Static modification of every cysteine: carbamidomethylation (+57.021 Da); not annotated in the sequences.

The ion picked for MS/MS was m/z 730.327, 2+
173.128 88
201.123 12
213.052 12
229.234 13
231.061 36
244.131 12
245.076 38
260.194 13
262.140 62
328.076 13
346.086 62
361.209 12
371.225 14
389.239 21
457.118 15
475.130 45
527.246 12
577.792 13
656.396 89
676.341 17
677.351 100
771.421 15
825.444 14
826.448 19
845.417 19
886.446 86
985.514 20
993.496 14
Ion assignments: 260.194: y2; 389.239: y3; 656.396: y6; 771.421: y7; 886.446: y8; 985.514: y9; 231.061: b2; 346.086: b3; 475.130: b4; 371.225: y3-H2O; 213.052: b2-H2O; 328.076: b3-H2O; 457.118: b4-H2O; 245.076: internal-DE
Potential peptides:
1. (+27.99)-SDDEVDDPAVELK (55%)
2. S(+27.99)DDEVDDPAVELK (30%)
3. anything else (15%)
Positional isomers that this scan does not fully resolve.
Protein's organism: Homo sapiens
Observed mass: 1458.639 Da

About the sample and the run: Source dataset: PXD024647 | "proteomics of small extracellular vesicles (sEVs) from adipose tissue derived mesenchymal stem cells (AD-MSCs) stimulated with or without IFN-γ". Sample: Homo sapiens. The sample: strain: adipose tissue-derived mesenchymal stem cells (passage 4); material: small extracellular vesicles from culture supernatant; treatment: none (control); medium: serum-free advanced DMEM with GlutaMAX; time: 48 h conditioning; extract: ultracentrifugation-enriched small extracellular vesicles, tryptic digest. The peptides come from proteins digested with trypsin. The instrument was Q Exactive HF.